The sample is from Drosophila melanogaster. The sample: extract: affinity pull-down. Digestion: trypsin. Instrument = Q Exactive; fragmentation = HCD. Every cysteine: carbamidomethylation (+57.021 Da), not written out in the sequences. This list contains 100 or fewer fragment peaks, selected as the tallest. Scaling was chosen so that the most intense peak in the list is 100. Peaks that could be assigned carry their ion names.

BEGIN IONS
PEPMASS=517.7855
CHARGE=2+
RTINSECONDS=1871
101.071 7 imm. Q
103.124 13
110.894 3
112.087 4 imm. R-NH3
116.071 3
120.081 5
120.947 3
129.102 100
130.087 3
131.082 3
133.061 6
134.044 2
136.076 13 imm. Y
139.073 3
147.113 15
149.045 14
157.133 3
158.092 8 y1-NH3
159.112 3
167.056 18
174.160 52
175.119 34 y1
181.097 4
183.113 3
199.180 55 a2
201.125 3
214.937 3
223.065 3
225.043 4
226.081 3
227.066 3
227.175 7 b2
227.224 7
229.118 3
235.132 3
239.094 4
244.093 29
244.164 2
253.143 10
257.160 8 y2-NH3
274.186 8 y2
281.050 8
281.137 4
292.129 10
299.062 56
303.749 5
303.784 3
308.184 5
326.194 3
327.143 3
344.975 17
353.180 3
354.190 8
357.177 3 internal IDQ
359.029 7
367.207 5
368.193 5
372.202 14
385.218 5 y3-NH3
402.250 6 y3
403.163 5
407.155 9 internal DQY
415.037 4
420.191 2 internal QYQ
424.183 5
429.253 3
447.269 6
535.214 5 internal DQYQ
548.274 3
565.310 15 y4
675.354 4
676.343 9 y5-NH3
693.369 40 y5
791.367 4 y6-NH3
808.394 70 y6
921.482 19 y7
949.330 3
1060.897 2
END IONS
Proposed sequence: IIDQYQVR - 0.99
Mods: none
Formula: C46H75N13O14
Monoisotopic mass: 1033.5556 Da
Share of listed intensity explained: 39%
Source protein: Acyl-CoA synthetase short-chain family member 3, mitochondrial (Dmel\CG6432, Q9VC92)
Location: 353-360
Taxon: Drosophila melanogaster
Observed mass: 1033.556 Da